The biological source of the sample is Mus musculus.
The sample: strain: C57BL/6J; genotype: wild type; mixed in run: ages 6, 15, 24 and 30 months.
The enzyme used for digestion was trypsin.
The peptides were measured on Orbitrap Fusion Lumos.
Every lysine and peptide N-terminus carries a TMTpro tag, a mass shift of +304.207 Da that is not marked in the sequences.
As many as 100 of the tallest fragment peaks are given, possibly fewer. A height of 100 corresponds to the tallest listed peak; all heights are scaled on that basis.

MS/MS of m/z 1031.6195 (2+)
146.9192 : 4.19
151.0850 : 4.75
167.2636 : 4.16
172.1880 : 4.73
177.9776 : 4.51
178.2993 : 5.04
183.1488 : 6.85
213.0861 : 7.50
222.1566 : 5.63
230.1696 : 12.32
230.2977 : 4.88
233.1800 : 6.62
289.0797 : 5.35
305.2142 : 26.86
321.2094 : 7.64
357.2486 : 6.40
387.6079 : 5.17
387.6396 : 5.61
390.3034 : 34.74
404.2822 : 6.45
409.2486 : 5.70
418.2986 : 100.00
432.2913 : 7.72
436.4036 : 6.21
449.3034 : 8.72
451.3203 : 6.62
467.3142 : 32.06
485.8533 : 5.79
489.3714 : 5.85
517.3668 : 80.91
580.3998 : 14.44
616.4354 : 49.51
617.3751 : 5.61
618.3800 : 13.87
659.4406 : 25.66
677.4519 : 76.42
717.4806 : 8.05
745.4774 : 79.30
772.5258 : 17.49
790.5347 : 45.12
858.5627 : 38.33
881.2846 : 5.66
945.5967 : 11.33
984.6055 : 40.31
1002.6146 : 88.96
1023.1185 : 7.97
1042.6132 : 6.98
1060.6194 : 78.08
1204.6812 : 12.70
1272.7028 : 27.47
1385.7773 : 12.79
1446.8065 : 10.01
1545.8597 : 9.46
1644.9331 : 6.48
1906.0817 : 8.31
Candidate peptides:
- LVVEISDPDLP[Oxidation]LK (confidence 40%)
- anything else (confidence 60%)
Fragment annotation: 418.30 b1 | 1002.61 y6 | 517.37 b2 | 745.48 b4 | 1060.62 b7 | 677.45 y3 | 616.44 b3 | 790.53 y4 | 984.61 y6-H2O | 858.56 b5 | 390.30 a1 | 1272.70 b9 | 305.21 tag ion | 659.44 y3-H2O | 772.53 y4-H2O | 1385.78 b10 | 1204.68 y8 | 945.60 b6 | 1446.81 y10 | 1545.86 y11 | 717.48 a4 | 213.09 internal-DP | 1042.61 b7-H2O | 451.32 y1 | 1644.93 y12 | 489.37 a2